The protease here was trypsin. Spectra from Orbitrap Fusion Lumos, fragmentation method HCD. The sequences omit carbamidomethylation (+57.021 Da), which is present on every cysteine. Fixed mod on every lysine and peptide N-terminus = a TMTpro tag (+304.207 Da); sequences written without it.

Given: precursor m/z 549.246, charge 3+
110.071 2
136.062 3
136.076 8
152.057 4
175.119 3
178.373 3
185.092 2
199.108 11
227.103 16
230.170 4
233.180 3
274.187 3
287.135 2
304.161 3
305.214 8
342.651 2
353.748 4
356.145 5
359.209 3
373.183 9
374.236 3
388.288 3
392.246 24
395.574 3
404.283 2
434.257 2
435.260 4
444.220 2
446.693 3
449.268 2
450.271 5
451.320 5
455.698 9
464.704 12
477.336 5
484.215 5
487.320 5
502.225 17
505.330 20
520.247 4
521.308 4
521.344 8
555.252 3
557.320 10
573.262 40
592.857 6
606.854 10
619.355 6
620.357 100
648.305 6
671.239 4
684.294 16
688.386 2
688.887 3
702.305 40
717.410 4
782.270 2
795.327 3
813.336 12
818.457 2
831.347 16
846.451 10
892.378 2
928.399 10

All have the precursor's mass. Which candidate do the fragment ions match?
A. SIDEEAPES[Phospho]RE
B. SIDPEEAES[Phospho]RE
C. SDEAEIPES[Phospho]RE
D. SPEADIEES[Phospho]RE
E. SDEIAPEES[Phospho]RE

Option: B; peptide: SIDPEEAES[Phospho]RE. In terms of matched b and y ions, the counts are 4 for A, 7 for B, 2 for C, 2 for D and 2 for E.

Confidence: 0.99
What each peak is: 304.161 [y2]; 671.239 [y5]; 392.246 [b1]; 505.330 [b2]; 620.357 [b3]; 717.410 [b4]; 846.451 [b5]; 287.135 [y2-NH3]; 373.183 [y3-H3PO4]; 502.225 [y4-H3PO4]; 573.262 [y5-H3PO4]; 702.305 [y6-H3PO4]; 782.270 [y6-H2O]; 831.347 [y7-H3PO4]; 928.399 [y8-H3PO4]; 464.704 [y8-H3PO4 2+]; 487.320 [b2-H2O]; 477.336 [a2]; 818.457 [a5]; 199.108 [int PE-CO]; 227.103 [int PE]; 356.145 [int PEE]; 305.214 [cleaved tag]